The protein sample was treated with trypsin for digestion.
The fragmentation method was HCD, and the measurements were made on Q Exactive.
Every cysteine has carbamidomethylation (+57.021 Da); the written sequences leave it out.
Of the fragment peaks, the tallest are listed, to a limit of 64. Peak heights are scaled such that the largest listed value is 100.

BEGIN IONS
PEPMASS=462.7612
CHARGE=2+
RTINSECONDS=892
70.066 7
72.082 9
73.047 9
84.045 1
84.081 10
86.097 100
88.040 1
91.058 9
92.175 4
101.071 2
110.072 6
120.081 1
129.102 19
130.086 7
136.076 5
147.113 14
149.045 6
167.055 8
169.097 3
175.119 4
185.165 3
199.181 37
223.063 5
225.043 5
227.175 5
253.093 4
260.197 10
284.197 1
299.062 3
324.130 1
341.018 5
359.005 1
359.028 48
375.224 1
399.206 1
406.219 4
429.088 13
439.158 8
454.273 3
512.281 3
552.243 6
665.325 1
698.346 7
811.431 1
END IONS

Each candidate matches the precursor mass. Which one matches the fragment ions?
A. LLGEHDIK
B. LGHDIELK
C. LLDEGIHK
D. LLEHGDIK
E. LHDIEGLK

Chosen: A (LLGEHDIK). Matched ions (b and y): 10 for A, 5 for B, 6 for C, 8 for D and 5 for E.

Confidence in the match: 99%
Ions assigned: 147.113 -> y1, 260.197 -> y2, 375.224 -> y3, 512.281 -> y4, 698.346 -> y6, 811.431 -> y7, 406.219 -> y7++, 227.175 -> b2, 284.197 -> b3, 665.325 -> b6, 129.102 -> y1-H2O, 130.086 -> y1-NH3, 199.181 -> a2, 253.093 -> internal-HD, 324.130 -> internal-GEH, 439.158 -> internal-GEHD, 84.045 -> Imm-E-H2O, 84.081 -> Imm-K-NH3, 86.097 -> Imm-L/I, 88.040 -> Imm-D, 110.072 -> Imm-H